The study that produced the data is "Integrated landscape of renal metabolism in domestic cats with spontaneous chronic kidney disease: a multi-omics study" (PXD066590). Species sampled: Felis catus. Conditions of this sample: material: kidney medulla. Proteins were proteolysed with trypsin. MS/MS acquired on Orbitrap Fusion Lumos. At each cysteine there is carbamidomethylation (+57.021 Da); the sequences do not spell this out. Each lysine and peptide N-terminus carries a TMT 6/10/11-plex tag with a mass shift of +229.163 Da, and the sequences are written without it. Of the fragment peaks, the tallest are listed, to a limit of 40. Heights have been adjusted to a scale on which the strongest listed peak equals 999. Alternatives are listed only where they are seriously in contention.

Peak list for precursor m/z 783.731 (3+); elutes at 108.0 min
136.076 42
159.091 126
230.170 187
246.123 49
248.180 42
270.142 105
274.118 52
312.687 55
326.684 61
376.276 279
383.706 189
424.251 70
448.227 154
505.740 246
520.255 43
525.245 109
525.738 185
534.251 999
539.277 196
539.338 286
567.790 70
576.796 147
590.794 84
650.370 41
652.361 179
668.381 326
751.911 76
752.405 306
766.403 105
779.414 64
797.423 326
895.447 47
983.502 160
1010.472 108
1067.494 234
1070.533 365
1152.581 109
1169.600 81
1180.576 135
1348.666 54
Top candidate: GHDLNEDGLVSWEEYK
Match confidence: secure, 99%
Alternatives: none in contention
Calculated mass: 2348.1690 Da; Matched intensity: 91%; Neutral mass: 2348.171 Da; Residues the ladder does not order: G1-H2
Identified fragments: [(534.251, "b(8)^2"), (1070.533, "y(6)"), (668.381, "y(3)"), (797.423, "y(4)"), (539.338, "y(2)"), (376.276, "y(1)"), (505.740, "b(7)^2"), (1067.494, "b(8)"), (539.277, "b(3)"), (383.706, "b(5)^2"), (230.170, "tag ion"), (525.738, "b(8)-17^2"), (652.361, "b(4)"), (983.502, "y(5)"), (448.227, "b(6)^2"), (576.796, "y(7)-17^2"), (1180.576, "b(9)"), (159.091, "immonium W"), (525.245, "b(8)-18^2"), (1152.581, "y(7)-17"), (1010.472, "b(7)"), (270.142, "b(3)^2"), (766.403, "b(5)"), (590.794, "b(9)^2"), (1169.600, "y(7)"), (424.251, "b(2)"), (779.414, "y(4)-18"), (326.684, "b(4)^2"), (1348.666, "b(11)-18"), (274.118, "internal-SW"), (246.123, "internal-SW-28"), (895.447, "b(6)"), (136.076, "immonium Y"), (650.370, "y(3)-18")]